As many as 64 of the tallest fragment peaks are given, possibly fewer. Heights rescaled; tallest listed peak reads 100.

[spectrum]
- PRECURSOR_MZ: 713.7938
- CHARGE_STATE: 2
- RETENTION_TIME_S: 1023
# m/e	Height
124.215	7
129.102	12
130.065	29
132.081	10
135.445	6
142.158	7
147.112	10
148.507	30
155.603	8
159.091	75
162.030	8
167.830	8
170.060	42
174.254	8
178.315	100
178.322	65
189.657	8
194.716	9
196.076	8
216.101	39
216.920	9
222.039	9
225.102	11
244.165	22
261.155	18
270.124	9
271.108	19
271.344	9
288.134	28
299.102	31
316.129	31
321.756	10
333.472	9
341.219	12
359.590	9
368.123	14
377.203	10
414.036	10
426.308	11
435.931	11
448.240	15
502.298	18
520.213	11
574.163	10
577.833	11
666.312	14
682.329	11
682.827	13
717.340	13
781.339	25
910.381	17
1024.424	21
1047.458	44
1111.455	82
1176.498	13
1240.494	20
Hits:
1) WESNEDAM[Oxidation]ATEK	firm
Mods: oxidation on M8
Mass error: +0.9 ppm
Bonds covered: 9 of 11
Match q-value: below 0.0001
Peak annotations: {"y1-H2O": 129.102, "y1": 147.112, "imm. W": 159.091, "a2": 288.134, "b2": 316.129, "y3": 377.203, "y4": 448.240, "y6": 666.312, "y7-CH4SO": 717.340, "y7": 781.339, "y8": 910.381, "y9": 1024.424, "y10-CH4SO": 1047.458, "y10": 1111.455, "y11-CH4SO": 1176.498, "y11": 1240.494}

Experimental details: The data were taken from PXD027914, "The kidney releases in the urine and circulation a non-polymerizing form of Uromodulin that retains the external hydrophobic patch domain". Sample conditions: organism: Homo sapiens; method: Orbitrap Fusion Lumos, trypsin digest, EThcD. Proteins were digested with trypsin. Acquired with HCD fragmentation.